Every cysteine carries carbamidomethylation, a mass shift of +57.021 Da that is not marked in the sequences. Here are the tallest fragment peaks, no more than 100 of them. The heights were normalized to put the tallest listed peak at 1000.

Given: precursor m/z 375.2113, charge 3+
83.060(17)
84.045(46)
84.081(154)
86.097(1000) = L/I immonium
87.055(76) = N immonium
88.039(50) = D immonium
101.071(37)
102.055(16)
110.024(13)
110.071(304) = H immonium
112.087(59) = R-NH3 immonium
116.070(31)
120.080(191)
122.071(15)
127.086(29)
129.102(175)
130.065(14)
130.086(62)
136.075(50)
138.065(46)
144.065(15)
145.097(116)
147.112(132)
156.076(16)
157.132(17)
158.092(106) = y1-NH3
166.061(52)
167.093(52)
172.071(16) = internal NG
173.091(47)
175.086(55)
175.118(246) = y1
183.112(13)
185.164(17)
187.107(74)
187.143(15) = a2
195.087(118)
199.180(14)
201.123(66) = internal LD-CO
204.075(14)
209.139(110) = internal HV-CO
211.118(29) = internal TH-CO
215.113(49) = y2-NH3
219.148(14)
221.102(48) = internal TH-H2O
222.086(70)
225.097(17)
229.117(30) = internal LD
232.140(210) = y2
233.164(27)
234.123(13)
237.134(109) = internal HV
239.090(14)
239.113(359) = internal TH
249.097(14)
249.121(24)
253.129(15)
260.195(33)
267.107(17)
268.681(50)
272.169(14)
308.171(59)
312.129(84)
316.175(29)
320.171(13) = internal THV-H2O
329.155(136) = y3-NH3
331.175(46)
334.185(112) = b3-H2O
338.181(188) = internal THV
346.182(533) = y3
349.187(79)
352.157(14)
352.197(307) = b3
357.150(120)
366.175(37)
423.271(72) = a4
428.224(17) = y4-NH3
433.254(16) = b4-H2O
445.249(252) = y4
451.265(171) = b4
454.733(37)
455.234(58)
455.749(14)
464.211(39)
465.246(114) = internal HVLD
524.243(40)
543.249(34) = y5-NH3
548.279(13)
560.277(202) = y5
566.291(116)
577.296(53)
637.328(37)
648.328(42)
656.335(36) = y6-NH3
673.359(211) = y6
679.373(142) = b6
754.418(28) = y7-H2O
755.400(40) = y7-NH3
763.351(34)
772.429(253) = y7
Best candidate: ITHVLDVNGR [0.99]
Modifications: none
Precursor error: -2.2 ppm
Matched intensity: 66%
Backbone bonds with an ion: 7 of 9
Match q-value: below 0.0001
Organism: Mytilus edulis
Residues the ladder does not order: I1-H3

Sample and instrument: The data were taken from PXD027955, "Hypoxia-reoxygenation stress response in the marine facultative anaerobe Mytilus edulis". Sample organism: Mytilus edulis. Conditions of this sample: material: digestive gland mitochondria; extract: phosphoprotein enrichment; treatment: normoxic control. Proteolysis was carried out with trypsin. Acquisition was done on Q Exactive.